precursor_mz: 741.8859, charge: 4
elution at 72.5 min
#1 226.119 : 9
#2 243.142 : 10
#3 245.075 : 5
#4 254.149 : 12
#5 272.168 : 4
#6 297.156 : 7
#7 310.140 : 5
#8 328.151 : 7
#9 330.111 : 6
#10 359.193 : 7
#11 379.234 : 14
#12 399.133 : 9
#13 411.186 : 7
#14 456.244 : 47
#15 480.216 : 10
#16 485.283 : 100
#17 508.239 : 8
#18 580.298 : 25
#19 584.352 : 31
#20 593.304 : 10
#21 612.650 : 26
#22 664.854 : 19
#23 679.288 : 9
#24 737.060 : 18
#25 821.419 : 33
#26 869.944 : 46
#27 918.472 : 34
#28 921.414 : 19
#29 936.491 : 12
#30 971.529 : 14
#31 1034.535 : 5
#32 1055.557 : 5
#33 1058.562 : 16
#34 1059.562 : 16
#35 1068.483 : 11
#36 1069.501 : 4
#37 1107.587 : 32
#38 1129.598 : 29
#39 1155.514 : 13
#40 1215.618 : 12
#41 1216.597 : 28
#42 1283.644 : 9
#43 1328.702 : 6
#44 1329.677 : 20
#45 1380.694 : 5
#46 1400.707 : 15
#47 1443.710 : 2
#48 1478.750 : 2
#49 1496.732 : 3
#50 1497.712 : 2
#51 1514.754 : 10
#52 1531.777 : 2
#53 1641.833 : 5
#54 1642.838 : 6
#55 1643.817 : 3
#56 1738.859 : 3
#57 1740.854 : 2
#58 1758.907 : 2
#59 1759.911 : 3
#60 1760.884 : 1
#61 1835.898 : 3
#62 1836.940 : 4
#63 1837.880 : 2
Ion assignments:
359.193 → y3
456.244 → y4
1215.618 → y10
1328.702 → y11
664.854 → y11²⁺
1641.833 → y14
821.419 → y14²⁺
869.944 → y15²⁺
580.298 → y15³⁺
918.472 → y16²⁺
612.650 → y16³⁺
1107.587 → y20²⁺
1058.562 → b10
1129.598 → b11
254.149 → b3-H2O
1400.707 → b26-H2O²⁺
310.140 → int(PPD)
379.234 → int(PPIA)
411.186 → int(PPTD)
480.216 → int(ENVH)
508.239 → int(PPPTD)
1059.562 → b10 iso1
1642.838 → y14 iso1
Assignment: ASLENVHPPIAPPPTDIPDRFIMPPDK (prob. 90%)
Modified residues: none; Elemental formula: C135H210N34O39S; Calculated mass: 2963.5215 Da; Precursor error: -2.4 ppm; Share of listed intensity explained: 51%; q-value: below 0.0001; Taxon: Mus musculus; Stretches of unproven order: A1-H7, P8-I10, P14-D16, P18-M23, P25-K27

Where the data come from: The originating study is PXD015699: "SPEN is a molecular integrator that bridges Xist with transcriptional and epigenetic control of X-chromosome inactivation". Biological source: Mus musculus. Conditions of this sample: material: nuclear extract; extract: GFP-trap immunoprecipitate. Protease used: trypsin. Instrument used: Q Exactive HF-X. Fragmentation used: HCD.